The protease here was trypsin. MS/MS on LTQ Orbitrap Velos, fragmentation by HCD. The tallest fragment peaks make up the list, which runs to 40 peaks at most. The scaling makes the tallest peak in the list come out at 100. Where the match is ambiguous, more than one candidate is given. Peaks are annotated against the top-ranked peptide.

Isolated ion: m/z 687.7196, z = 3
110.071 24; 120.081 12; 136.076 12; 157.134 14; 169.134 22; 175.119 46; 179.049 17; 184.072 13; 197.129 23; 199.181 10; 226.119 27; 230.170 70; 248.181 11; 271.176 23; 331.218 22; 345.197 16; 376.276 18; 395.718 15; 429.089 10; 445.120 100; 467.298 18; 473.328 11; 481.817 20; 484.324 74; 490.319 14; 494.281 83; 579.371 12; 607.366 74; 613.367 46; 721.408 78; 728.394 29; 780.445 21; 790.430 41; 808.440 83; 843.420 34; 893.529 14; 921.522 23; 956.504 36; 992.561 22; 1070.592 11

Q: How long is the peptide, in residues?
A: The peptide is 16 residues long.

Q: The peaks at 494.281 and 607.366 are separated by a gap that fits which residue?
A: Taking the difference yields 113.085, in agreement with leucine or isoleucine (L/I), residue mass 113.084.

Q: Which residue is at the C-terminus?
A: Arginine, R.

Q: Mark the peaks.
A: 175.119 y1, 484.324 y4, 613.367 y5, 728.394 y6, 843.420 y7, 956.504 y8, 331.218 b1, 494.281 b2, 607.366 b3, 721.408 b4, 808.440 b5, 921.522 b6, 992.561 b7, 271.176 y2-17, 467.298 y4-17, 790.430 b5-18, 579.371 a3, 780.445 a5, 893.529 a6, 169.134 PV-28 internal, 197.129 PV internal, 136.076 Imm-Y, 230.170 intact tag

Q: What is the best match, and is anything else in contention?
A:
- [+229.1629]-TYINSLAILDDEPVIR: almost certain, 99%

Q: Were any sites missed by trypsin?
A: No site was missed.

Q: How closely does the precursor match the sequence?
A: m/z calculated: 687.7192. Resulting error: +0.6 ppm.